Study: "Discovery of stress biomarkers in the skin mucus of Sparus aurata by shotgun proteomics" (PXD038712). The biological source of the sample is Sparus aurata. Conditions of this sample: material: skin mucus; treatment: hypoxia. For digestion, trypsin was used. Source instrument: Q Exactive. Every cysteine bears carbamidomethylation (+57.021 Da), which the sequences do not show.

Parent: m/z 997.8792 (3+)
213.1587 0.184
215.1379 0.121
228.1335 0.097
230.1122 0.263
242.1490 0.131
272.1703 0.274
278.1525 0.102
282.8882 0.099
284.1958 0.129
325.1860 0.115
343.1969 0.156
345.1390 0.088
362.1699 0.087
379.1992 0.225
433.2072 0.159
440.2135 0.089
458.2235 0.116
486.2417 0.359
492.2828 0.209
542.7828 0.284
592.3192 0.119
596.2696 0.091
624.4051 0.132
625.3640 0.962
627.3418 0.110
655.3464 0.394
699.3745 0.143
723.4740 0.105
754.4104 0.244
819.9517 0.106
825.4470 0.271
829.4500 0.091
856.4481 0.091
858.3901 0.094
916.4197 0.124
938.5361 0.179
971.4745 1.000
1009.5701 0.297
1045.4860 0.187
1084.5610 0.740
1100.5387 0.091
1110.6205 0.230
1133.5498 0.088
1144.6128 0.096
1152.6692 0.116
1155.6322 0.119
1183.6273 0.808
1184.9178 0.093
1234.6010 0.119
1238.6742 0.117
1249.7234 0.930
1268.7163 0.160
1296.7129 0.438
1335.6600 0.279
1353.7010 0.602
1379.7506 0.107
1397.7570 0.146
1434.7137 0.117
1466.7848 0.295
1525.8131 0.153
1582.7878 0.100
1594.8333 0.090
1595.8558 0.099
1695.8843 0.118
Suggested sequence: LREVESAADIVITQIDQTALAVYLTMK
Confidence: 0.90
Mods: none
Elemental formula: C132H223N33O43S
Mass error: +5.3 ppm
Share of listed intensity explained: 68%
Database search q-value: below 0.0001
Protein: Tripeptidyl-peptidase 2 (TPP2, A0A671TKE1)
Location: 1087-1113
Neutral mass: 2990.616 Da
Order not shown by the fragments: L1-E5, S6-A8, M26-K27
Ion assignments: 213.1587 (int. IV), 215.1379 (int. IT), 230.1122 (int. TQ), 242.1490 (int. QI), 278.1525 (y2), 284.1958 (int. LAV), 325.1860 (int. ITQ-H2O), 343.1969 (int. ITQ), 345.1390 (int. DQT), 362.1699 (y3-NH3), 379.1992 (y3), 458.2235 (int. TQID), 486.2417 (b9(2+)), 492.2828 (y4), 542.7828 (b10(2+)), 592.3192 (b11(2+)), 627.3418 (b5), 655.3464 (y5), 699.3745 (b13(2+)), 754.4104 (y6), 819.9517 (b15(2+)), 825.4470 (y7), 856.4481 (b8), 938.5361 (y8), 971.4745 (b9), 1009.5701 (y9), 1084.5610 (b10), 1110.6205 (y10), 1155.6322 (a11), 1183.6273 (b11), 1238.6742 (y11), 1268.7163 (a12), 1296.7129 (b12), 1353.7010 (y12), 1379.7506 (b13-H2O), 1397.7570 (b13), 1466.7848 (y13), 1525.8131 (b14), 1594.8333 (y14), 1695.8843 (y15)